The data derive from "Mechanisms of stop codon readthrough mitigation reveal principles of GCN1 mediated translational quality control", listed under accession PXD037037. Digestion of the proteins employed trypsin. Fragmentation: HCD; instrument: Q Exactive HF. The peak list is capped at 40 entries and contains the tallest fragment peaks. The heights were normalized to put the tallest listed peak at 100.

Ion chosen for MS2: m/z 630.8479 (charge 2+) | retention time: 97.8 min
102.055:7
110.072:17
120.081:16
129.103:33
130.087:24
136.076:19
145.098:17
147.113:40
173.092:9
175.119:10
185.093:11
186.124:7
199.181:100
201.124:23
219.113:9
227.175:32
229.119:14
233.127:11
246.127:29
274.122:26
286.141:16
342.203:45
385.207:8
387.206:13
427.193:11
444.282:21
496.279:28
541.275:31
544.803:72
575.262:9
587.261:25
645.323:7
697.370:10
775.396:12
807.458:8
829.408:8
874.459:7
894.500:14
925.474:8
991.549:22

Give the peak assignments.
129.103 y1-H2O | 130.087 y1-NH3 | 136.076 immonium Y | 145.098 a2 | 147.113 y1 | 173.092 b2 | 385.207 int(SLPS) | 444.282 y4 | 496.279 y9^2+ | 544.803 y10^2+ | 645.323 int(PPSYSL) | 807.458 y7 | 894.500 y8 | 991.549 y9

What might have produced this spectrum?
TAPPSYSLPSIK
Est. probability: 0.99
Other contenders: n/a

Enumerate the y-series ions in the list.
y1, y4, y7, y8, y9 and y10.

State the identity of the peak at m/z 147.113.
m/z 147.113 is y1: the last residue (K), charge 1+.